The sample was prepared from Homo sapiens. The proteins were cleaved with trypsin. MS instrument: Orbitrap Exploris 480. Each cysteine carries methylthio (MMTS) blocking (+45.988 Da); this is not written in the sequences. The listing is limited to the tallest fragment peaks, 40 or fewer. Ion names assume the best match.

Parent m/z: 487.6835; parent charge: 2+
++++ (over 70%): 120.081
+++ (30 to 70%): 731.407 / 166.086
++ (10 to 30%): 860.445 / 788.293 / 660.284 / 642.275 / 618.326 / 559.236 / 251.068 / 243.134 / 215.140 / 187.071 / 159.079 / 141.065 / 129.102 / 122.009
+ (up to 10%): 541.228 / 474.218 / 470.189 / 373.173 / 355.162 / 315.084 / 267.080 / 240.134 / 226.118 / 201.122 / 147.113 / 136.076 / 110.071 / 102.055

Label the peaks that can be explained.
immonium E: 102.055
immonium F: 120.081
y1: 166.086
b2: 187.071
y2: 315.084
int DKE-H2O: 355.162
int DKE: 373.173
int DKET: 474.218
b5-H2O: 541.228
b5: 559.236
b6-H2O: 642.275
b6: 660.284
y6: 788.293

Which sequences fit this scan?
{"ADDKETCF": "almost certain"}